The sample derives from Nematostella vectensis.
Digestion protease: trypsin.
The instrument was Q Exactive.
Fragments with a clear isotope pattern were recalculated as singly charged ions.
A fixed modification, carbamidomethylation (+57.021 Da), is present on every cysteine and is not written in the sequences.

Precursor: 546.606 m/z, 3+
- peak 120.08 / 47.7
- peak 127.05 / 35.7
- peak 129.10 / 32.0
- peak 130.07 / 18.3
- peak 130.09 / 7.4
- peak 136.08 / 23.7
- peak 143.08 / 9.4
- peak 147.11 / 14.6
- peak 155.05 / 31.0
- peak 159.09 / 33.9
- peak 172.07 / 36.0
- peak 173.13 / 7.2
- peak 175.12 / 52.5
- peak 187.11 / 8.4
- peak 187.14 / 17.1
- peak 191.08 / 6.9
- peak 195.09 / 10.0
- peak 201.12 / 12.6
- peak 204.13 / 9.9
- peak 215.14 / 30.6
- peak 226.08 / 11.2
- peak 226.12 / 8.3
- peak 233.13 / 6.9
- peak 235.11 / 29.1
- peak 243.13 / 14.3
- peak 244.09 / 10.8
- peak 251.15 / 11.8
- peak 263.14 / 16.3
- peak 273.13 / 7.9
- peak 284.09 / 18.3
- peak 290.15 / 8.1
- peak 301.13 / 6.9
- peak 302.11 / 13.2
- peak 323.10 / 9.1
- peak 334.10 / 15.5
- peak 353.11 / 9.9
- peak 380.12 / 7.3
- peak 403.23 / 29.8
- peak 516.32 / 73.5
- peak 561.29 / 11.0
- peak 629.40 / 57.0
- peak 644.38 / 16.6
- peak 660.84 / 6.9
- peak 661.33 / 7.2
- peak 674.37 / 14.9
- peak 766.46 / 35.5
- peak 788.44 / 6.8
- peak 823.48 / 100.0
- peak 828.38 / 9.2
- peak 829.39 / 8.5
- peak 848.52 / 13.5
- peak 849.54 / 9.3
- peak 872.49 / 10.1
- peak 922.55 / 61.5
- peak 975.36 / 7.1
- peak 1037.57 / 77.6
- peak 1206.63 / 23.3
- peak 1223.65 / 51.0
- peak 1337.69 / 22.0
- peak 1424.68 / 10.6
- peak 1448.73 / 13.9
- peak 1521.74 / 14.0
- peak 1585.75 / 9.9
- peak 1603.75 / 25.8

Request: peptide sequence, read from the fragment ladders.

Neutral mass 1636.796 Da (precursor m/z 546.606, 3+).

y fragments, read from the C-terminus, starting with one water and one proton (19.018):
y1 175.12: +156.10 = R
y2 290.15: +115.03 = D
y3 403.23: +113.08 = L/I
y4 516.32: +113.09 = L/I
y5 629.40: +113.08 = L/I
y6 766.46: +137.06 = H
y7 823.48: +57.02 = G
y8 922.55: +99.07 = V
y9 1037.57: +115.02 = D
y10 1223.65: +186.08 = W
y11 1337.69: +114.04 = N
Last y ion to MH+: 300.11 = a gap that fits H + Y, or N + W (order open)

Partial sequence: <gap 300.11>NWDVGHLLLDR. Each L may be isoleucine.

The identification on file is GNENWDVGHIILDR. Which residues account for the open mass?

300.11 = GNE (calculated 300.107)
Total: 1636.796 Da calculated, 1636.796 Da from the precursor.

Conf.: 99%
Peak labels: 175.12 is y1; 290.15 is y2; 403.23 is y3; 516.32 is y4; 629.40 is y5; 766.46 is y6; 823.48 is y7; 922.55 is y8; 1037.57 is y9; 1223.65 is y10; 1337.69 is y11; 172.07 is b2; 1206.63 is y10-NH3; 660.84 is y11-NH3^2; 1448.73 is y12-H2O; 155.05 is b2-NH3; 284.09 is b3-NH3; 195.09 is internal-GH; 226.08 is internal-NE-H2O; 244.09 is internal-NE; 251.15 is internal-HI; 302.11 is internal-WD; 159.09 is immonium W